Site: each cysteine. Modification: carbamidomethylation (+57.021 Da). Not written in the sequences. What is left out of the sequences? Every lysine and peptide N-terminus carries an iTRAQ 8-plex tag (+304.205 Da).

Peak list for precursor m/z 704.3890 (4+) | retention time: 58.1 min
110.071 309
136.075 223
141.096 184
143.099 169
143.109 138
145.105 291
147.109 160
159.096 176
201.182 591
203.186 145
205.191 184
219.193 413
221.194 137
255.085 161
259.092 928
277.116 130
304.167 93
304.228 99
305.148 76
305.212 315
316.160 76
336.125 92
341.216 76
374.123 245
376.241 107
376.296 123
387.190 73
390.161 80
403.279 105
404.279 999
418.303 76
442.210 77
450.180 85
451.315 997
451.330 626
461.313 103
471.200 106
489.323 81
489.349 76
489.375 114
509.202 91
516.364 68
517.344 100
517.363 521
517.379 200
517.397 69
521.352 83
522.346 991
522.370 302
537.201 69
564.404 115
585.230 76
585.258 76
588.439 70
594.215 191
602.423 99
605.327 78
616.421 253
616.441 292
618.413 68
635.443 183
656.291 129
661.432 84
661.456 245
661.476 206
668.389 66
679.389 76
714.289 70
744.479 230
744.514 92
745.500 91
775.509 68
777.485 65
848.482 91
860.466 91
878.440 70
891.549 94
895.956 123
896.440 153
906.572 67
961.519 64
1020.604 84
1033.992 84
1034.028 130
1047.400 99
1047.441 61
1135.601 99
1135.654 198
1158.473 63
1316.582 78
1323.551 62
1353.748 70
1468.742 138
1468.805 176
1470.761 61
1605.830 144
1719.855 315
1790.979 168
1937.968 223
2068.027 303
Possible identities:
1. VLVQFEDFAN[+0.9840]HNAFELLAK (tentative, 60%)
2. VLVQFEDFANHN[+0.9840]AFELLAK (speculative, 30%)
Same sequence; the site is what is uncertain.
Peaks accounted for for the first candidate: 110.07 (immonium H) | 305.21 (whole tag) | 341.22 (internal-LVQ) | 404.28 (b1) | 451.32 (y1) | 471.20 (internal-FAN[+0.9840]H) | 489.38 (a2) | 517.36 (b2) | 522.35 (y2) | 588.44 (a3) | 616.44 (b3) | 618.41 (y3-NH3) | 635.44 (y3) | 744.48 (b4) | 891.55 (b5) | 895.96 (b13^2+) | 1020.60 (b6) | 1033.99 (b15^2+) | 1353.75 (b9) | 1468.74 (b10) | 1605.83 (b11) | 1719.86 (b12) | 1937.97 (b14)

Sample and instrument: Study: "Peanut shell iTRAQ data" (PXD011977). Source organism: Arachis hypogaea. Sample details: run type: fraction series; material: shell; extract: high-pH reversed-phase peptide fraction; itraq channels: mixed treatment conditions. The peptides result from digestion with trypsin. The mass spectrometer used for acquisition was TripleTOF 5600.